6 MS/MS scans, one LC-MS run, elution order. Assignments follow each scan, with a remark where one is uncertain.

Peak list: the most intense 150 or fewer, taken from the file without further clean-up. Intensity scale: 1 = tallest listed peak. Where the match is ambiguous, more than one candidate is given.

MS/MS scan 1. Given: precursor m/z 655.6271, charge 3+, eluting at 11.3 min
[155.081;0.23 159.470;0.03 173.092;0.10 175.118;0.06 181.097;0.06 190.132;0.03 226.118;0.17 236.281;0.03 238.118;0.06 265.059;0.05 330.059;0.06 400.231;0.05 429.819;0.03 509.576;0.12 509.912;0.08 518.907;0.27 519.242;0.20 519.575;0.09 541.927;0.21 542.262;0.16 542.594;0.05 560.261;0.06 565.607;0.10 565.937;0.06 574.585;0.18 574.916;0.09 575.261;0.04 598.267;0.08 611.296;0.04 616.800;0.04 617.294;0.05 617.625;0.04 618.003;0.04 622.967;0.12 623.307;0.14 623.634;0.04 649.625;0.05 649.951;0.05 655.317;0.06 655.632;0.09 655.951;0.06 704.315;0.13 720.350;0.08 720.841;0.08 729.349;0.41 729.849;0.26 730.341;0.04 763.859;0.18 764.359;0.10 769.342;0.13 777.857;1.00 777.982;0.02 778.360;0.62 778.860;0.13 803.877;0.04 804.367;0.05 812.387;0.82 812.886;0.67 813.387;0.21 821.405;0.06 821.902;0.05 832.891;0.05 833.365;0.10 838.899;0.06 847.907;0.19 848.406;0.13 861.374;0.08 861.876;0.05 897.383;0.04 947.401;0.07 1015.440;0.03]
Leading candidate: ATAPS[Phospho]PERKNEGSC[Carbamidomethyl]GPAR (very high, 99%)
Calculated monoisotopic mass: 1963.8571 Da; Bonds covered: 9 of 17; Order not shown by the fragments: A1-T2, P4-S5, P6-K9, G12-S13, G15-A17
Peaks accounted for: y15-H3PO4^2 = 812.39, y15-H3PO4^2 13C = 812.89, y13^2 = 729.35, y13^2 13C = 729.85, b2-H2O = 155.08, y15-H3PO4^2 13C2 = 813.39, y16-H3PO4^2 = 847.91, y15^3 = 574.59, y14-H3PO4^2 = 763.86, b3-H2O = 226.12, y7 = 704.32, y16-H3PO4^2 13C = 848.41, precursor-H3PO4^3 = 622.97, y14-H3PO4^2 13C = 764.36, y8 = 833.37, b2 = 173.09, y15^3 13C = 574.92, y16^3 = 598.27, y15^2 = 861.37, y13-NH3^2 = 720.84, y13-H2O^2 = 720.35, y9 = 947.40, y5 = 560.26, y1 = 175.12, y15^2 13C = 861.88, internal PS[Phospho] = 265.06, y4 = 400.23, precursor-H2O^3 = 649.63

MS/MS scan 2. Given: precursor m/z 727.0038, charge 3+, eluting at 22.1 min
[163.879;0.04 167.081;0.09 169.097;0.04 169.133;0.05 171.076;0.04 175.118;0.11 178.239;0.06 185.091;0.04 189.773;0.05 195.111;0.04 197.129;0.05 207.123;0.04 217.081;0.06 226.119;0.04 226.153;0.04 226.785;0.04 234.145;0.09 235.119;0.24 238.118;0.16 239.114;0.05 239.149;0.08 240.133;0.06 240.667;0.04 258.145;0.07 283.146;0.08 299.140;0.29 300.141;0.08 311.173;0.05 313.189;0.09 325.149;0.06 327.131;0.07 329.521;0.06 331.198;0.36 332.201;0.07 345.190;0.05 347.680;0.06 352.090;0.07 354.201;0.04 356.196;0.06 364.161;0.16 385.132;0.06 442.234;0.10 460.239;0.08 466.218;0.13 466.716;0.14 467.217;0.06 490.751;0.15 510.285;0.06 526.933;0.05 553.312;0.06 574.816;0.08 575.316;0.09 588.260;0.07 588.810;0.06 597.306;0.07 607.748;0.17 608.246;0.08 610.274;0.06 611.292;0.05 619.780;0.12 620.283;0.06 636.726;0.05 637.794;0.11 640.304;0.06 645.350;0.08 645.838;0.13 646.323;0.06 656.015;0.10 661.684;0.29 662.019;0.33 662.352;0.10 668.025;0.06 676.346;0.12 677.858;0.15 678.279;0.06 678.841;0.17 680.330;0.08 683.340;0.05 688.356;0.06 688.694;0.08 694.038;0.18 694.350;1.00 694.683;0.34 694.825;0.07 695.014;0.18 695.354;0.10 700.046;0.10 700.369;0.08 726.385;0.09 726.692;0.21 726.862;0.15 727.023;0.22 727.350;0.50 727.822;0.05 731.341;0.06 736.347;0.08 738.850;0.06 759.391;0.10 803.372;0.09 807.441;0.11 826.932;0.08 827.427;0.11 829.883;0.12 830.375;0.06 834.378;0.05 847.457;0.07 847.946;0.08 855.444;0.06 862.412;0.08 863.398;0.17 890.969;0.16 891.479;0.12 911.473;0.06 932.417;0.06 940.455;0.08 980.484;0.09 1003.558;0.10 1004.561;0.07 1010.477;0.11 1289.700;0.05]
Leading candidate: VRANS[Phospho]KSEGS[Phospho]PVLPHEPSK (moderate, 70%); or VRANSKS[Phospho]EGS[Phospho]PVLPHEPSK (very low, 25%)
The doubt is over which residue is modified.
Peaks accounted for (top candidate): y6 = 694.35, y3 = 331.20, internal PHE = 364.16, y6-H2O = 676.35, b12-H3PO4^2 = 637.79, y7 = 807.44, y9 = 1003.56, y4-H2O = 442.23, y2 = 234.15, y3-H2O = 313.19, b6 = 736.35, y4 = 460.24, b2-NH3 = 239.15, y5 = 597.31, b11-H3PO4^2 = 588.26, y9 13C = 1004.56, y3 13C = 332.20, b12-NH3^2 = 678.28, y6^2 = 347.68, b5-H3PO4 = 510.29, b9-H3PO4 = 911.47

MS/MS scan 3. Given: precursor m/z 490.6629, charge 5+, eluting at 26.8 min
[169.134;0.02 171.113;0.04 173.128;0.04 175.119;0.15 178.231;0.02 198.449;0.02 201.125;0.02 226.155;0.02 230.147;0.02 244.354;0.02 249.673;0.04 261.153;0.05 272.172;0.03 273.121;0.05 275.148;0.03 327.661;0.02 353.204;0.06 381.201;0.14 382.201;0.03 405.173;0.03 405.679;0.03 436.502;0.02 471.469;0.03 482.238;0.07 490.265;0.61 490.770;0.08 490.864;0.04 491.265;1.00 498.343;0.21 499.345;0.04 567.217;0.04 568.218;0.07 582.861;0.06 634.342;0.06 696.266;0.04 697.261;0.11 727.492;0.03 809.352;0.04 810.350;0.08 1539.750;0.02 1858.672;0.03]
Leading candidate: RSHPASASAPRS[Phospho]PPAATTKPLLR (low, 45%); or RSHPAS[Phospho]ASAPRSPPAATTKPLLR (very low, 25%); or RSHPASAS[Phospho]APRSPPAATTKPLLR (very low, 20%); or something else (very low, 10%)
The doubt is over which residue is modified.
Peaks accounted for (top candidate): y4 = 498.34, y1 = 175.12, b3 = 381.20, y11^2 = 582.86, y18^3 = 634.34, a3 = 353.20, y4^2 = 249.67, y4 13C = 499.35, b3 13C = 382.20, y6 = 727.49, b5^2 = 275.15, internal KP = 226.16

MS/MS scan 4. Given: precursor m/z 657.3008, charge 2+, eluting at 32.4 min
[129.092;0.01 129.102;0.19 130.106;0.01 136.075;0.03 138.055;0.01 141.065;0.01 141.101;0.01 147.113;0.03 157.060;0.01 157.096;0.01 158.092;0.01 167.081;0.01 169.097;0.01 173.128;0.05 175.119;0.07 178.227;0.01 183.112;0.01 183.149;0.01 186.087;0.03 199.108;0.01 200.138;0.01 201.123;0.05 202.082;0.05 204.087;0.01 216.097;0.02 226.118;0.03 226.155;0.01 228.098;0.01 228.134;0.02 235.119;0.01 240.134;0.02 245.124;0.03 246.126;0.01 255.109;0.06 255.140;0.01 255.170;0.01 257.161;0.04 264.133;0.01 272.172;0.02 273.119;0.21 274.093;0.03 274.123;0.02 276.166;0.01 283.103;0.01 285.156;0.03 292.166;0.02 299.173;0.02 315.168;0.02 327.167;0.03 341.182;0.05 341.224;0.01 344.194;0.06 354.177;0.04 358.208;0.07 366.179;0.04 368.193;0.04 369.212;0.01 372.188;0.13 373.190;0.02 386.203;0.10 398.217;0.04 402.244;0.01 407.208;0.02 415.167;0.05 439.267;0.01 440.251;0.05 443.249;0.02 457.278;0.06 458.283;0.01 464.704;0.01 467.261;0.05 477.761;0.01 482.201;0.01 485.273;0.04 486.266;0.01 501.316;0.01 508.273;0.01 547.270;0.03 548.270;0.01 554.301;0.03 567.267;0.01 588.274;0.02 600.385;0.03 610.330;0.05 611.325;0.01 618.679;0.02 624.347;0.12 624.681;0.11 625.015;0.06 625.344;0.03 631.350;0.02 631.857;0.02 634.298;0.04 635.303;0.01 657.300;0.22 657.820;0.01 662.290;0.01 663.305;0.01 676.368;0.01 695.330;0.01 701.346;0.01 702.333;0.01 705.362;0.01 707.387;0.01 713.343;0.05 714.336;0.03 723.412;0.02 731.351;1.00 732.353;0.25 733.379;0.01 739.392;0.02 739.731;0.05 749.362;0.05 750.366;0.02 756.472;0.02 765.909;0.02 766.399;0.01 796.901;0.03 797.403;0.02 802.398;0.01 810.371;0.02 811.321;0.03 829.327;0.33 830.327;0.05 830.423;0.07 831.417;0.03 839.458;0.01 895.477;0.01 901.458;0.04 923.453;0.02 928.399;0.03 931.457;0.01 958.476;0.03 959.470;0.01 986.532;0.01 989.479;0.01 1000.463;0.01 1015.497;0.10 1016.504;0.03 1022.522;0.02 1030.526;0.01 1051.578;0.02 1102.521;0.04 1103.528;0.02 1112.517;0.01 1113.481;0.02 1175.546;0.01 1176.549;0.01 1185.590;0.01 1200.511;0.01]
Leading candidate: LSGGAVPSAS[Phospho]MTR (moderate, 65%); or LSGGAVPS[Phospho]ASMTR (very low, 30%)
The doubt is over which residue is modified.
Peaks accounted for (top candidate): y7-H3PO4 = 731.35, y7 = 829.33, y7-H3PO4 13C = 732.35, precursor^2 = 657.30, internal SGGA = 273.12, y11-H3PO4 = 1015.50, b5 = 386.20, a5 = 358.21, y1 = 175.12, y8-H3PO4 = 830.42, a6 = 457.28, y7 13C = 830.33, a2 = 173.13, y7^2 = 415.17, internal SGG = 202.08, b6-H2O = 467.26, b2 = 201.12, y9-H3PO4 = 901.46, b5-H2O = 368.19, y6-H3PO4 = 634.30, b6 = 485.27, y12-H3PO4 = 1102.52, y7-H3PO4^2 = 366.18, y11-H3PO4 13C = 1016.50, y10-H3PO4 = 958.48, y8 = 928.40, internal GGAV = 285.16, internal GGA = 186.09, y7-H2O = 811.32, y5-H3PO4 = 547.27, b3-H2O = 240.13, y12-H3PO4 13C = 1103.53, y3 = 407.21, y11 = 1113.48, b4 = 315.17, internal SGGA 13C = 274.12, internal GAV = 228.13, y8^2 = 464.70, y2 = 276.17, a6 13C = 458.28, b2-H2O = 183.11, y12 = 1200.51, y6-H3PO4 13C = 635.30, y5-H3PO4 13C = 548.27, y1-NH3 = 158.09

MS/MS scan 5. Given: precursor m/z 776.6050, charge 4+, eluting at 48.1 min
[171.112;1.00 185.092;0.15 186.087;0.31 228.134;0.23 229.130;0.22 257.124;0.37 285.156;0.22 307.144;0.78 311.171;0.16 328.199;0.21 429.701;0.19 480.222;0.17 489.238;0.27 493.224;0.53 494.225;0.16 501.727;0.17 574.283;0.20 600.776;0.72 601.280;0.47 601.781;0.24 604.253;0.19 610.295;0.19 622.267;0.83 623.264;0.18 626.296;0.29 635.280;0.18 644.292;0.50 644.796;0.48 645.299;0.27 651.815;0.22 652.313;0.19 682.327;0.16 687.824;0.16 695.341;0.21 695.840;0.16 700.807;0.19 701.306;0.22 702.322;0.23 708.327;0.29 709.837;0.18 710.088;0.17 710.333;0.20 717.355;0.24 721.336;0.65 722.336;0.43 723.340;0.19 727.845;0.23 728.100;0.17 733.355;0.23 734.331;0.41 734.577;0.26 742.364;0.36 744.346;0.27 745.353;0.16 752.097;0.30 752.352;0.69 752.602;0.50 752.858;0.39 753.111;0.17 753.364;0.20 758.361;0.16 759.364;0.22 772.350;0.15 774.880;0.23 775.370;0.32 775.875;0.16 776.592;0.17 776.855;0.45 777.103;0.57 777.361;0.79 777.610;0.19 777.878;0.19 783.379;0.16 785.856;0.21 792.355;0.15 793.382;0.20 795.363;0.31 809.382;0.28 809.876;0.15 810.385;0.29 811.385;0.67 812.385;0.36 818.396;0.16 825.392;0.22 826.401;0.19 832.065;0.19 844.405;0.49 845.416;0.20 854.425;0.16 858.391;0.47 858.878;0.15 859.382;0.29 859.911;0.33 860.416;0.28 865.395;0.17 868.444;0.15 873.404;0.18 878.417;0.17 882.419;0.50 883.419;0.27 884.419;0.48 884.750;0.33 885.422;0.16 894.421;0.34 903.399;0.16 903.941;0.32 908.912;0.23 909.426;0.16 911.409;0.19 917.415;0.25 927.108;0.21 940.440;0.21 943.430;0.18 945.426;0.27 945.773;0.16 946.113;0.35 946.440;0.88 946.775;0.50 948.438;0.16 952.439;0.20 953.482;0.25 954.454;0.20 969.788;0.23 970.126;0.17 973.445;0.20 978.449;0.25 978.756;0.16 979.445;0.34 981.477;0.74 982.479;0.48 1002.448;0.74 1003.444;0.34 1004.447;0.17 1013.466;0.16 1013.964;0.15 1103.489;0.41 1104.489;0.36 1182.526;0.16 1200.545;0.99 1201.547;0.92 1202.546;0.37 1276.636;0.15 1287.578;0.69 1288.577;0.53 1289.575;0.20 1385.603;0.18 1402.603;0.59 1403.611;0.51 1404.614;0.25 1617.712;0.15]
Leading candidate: VAGGAS[Phospho]ASSRHPSIETLDSPTGSHVEWC[Carbamidomethyl]K (very low, 35%); or VAGGASAS[Phospho]SRHPSIETLDSPTGSHVEWC[Carbamidomethyl]K (very low, 25%); or VAGGASASS[Phospho]RHPSIETLDSPTGSHVEWC[Carbamidomethyl]K (very low, 20%); or VAGGASASSRHPS[Phospho]IETLDSPTGSHVEWC[Carbamidomethyl]K (very low, 15%)
The doubt is over which residue is modified.
Peaks accounted for (top candidate): b2 = 171.11, y10 = 1200.55, y10 13C = 1201.55, y4 = 622.27, y2 = 307.14, y8 = 1002.45, y10^2 = 600.78, y11 = 1287.58, y5 = 721.34, y12 = 1402.60, y3 = 493.22, y11 13C = 1288.58, y12 13C = 1403.61, y11^2 = 644.29, y11^2 13C = 644.80, y6 = 858.39, y10^2 13C = 601.28, y5 13C = 722.34, y9 = 1103.49, internal AGGA = 257.12, y10 13C2 = 1202.55, y9 13C = 1104.49, y8 13C = 1003.44, internal AGG = 186.09, y7 = 945.43, b15^2 = 744.35, y11^2 13C2 = 645.30, y12 13C2 = 1404.61, y27^3 = 978.45, y10^2 13C2 = 601.78, b3 = 228.13, b18^2 = 908.91, b4 = 285.16, b15-H3PO4^2 = 695.34, b16-H2O^2 = 785.86, b13-H3PO4^2 = 574.28, b19^2 = 952.44, y11 13C2 = 1289.58, y17^2 = 973.45, y4-H2O = 604.25, y5 13C2 = 723.34, y6^2 = 429.70, b19-H2O^2 = 943.43, y15^2 = 873.40, b19^3 = 635.28, y12-NH3 = 1385.60, y8 13C2 = 1004.45, internal PTGSH = 480.22, y8^2 = 501.73, y10-H2O = 1182.53, y18-NH3^2 = 1013.47, y13^2 = 758.36, y3 13C = 494.23, b15-H3PO4^2 13C = 695.84, internal PS = 185.09, precursor-NH3^4 = 772.35, y18-NH3^2 13C = 1013.96

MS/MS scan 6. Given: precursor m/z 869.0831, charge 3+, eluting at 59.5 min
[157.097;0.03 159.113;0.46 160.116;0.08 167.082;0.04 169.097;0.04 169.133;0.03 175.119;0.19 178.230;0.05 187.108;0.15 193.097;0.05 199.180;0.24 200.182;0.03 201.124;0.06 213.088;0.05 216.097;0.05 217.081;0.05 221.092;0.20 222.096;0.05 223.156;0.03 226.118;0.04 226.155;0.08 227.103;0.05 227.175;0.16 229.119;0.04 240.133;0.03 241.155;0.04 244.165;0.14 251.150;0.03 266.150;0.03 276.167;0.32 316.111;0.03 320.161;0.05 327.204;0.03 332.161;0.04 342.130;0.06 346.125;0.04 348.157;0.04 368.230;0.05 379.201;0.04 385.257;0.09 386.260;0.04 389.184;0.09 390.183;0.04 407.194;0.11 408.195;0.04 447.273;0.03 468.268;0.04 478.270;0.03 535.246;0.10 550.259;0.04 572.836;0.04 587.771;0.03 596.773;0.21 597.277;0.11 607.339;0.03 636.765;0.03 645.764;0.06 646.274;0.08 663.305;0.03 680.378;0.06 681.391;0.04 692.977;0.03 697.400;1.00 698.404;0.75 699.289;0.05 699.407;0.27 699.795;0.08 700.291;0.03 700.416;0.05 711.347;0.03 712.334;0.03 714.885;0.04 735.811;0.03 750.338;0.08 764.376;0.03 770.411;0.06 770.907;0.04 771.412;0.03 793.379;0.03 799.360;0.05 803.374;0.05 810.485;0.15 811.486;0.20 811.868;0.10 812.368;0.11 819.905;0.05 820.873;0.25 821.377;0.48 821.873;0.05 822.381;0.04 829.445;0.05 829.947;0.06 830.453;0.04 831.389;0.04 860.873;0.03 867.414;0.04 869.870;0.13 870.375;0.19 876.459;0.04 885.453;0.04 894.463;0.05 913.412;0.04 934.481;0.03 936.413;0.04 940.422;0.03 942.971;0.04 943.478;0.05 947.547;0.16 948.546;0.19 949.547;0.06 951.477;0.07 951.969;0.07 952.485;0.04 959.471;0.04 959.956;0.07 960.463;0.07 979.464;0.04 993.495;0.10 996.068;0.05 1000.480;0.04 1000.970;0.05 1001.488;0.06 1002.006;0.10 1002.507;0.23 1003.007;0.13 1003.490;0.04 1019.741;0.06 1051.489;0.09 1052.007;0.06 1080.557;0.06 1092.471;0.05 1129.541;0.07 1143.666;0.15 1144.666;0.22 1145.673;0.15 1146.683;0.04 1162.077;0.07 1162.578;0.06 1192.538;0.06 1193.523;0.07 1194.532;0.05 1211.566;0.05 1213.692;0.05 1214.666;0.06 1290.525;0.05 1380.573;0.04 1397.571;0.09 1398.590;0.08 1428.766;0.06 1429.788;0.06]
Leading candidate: SVYGVTDETQSQS[Phospho]PVHIPSQPIR (moderate, 70%); or SVYGVTDETQS[Phospho]QSPVHIPSQPIR (very low, 5%); or SVYGVT[Phospho]DETQSQSPVHIPSQPIR (very low, 5%); or something else (very low, 20%)
The doubt is over which residue is modified.
Peaks accounted for (top candidate): y6 = 697.40, y6 13C = 698.40, a2 = 159.11, y6 13C2 = 699.41, y8 13C = 948.55, y1 = 175.12, y8 = 947.55, y10 = 1143.67, b2 = 187.11, y7 = 810.49, b4 = 407.19, y3 = 385.26, b4-H2O = 389.18, a2 13C = 160.12, y8 13C2 = 949.55, y6-NH3 = 680.38, y3-NH3 = 368.23, internal VYG = 320.16, y6 13C3 = 700.42, b3-H2O = 332.16, y3 13C = 386.26, b4 13C = 408.20, internal TDE = 346.13, a4 = 379.20, b2-H2O = 169.10, y12-NH3^2 = 711.35, internal PVHI = 447.27

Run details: Biological source: Mus musculus. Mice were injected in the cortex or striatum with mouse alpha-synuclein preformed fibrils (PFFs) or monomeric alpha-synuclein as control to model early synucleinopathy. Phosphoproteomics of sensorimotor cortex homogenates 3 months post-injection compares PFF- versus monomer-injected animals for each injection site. Recorded for this sample: strain: C57; material: sensorimotor cortex homogenate; treatment: alpha-synuclein preformed fibrils; time: 3 months post-injection; extract: phosphopeptide enrichment (PolyMAC). Proteolysis was carried out with trypsin. The peptide ions were fragmented by HCD; the mass spectrometer was Orbitrap Fusion Lumos.